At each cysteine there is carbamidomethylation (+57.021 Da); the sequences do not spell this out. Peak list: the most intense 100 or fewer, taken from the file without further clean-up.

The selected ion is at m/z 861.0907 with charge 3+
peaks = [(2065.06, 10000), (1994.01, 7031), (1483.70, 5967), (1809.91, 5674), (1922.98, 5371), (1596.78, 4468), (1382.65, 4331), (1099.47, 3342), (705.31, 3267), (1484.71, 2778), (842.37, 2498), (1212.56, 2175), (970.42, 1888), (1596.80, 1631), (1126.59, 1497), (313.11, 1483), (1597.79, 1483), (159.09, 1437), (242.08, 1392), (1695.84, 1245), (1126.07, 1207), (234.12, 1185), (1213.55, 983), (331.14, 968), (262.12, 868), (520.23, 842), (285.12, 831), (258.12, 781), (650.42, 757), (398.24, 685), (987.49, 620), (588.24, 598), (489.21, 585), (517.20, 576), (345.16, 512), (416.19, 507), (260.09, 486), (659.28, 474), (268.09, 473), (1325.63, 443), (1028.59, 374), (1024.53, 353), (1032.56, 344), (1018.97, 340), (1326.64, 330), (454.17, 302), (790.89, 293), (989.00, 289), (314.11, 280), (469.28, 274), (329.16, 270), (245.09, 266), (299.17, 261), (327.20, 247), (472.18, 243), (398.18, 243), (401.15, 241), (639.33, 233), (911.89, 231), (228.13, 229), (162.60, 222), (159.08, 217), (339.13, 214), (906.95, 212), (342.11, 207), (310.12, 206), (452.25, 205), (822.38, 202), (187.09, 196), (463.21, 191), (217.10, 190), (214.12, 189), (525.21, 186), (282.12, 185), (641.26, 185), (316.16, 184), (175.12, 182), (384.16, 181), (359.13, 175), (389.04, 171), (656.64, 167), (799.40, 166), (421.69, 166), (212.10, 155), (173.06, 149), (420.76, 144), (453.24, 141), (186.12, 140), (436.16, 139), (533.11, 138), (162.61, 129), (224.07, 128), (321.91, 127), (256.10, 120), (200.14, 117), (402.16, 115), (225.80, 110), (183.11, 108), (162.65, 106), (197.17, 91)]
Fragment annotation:
m/z 175.12: y1 +R
m/z 463.21: y4 +GAC
m/z 520.23: y5 +G
m/z 705.31: y7 +GQ
m/z 842.37: y8 +H
m/z 421.69: y8++
m/z 970.42: y9 +Q
m/z 1099.47: y10 +E
m/z 1212.56: y11 +L
m/z 1325.63: y12 +L
m/z 1382.65: y13 +G
m/z 1483.70: y14 +T
m/z 1596.78: y15 +I
m/z 1695.84: y16 +V
m/z 1809.91: y17 +N
m/z 1922.98: y18 +L
m/z 1994.01: y19 +A
m/z 2065.06: y20 +A
m/z 1126.07: y21++ +W
m/z 173.06: b2 +GD
m/z 260.09: b3 +S
m/z 517.20: b5 +AW
m/z 588.24: b6 +A
m/z 659.28: b7 +A
m/z 989.00: y19-NH3++
m/z 1024.53: y20-NH3++
m/z 242.08: b3-H2O
m/z 313.11: b4-H2O
m/z 641.26: b7-H2O
m/z 489.21: a5
m/z 159.08: internal-SA
m/z 186.12: internal-NV-CO
m/z 200.14: internal-LN-CO
m/z 214.12: internal-NV
m/z 228.13: internal-LN
m/z 258.12: internal-AW
m/z 299.17: internal-ALN
m/z 327.20: internal-LNV
m/z 329.16: internal-AWA
m/z 345.16: internal-SAW
m/z 398.24: internal-ALNV
m/z 416.19: internal-SAWA
m/z 159.09: W immonium
m/z 1326.64: y12 isotope
m/z 1484.71: y14 isotope
m/z 1597.79: y15 isotope
Peptide: GDSAWAALNVITGLLEQHGQGGACR
How sure: almost certain, 99%
Other candidates: none close
Modifications: only the fixed ones | Monoisotopic mass: 2580.2503 Da | Precursor error: -0.0 ppm | Backbone bonds with an ion: 20 of 24 | Order not fixed by the main ion series: G1-D2, G19-Q20, G22-C24

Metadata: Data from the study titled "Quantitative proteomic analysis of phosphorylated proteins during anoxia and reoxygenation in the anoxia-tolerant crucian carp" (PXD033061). Sample origin: Carassius carassius. The study asks how protein phosphorylation in the brain and liver of the anoxia-tolerant crucian carp changes during anoxia and reoxygenation. Fish were kept 5 days in normoxia, 5 days in anoxia, or 5 days in anoxia followed by 1 day of reoxygenation, and phosphopeptides were quantified label-free. This deposit holds only brain runs. Experimental condition: material: brain; extract: phosphopeptides (TiO2 enrichment). Proteolytic enzyme: trypsin. The mass spectrometer used for acquisition was Q Exactive.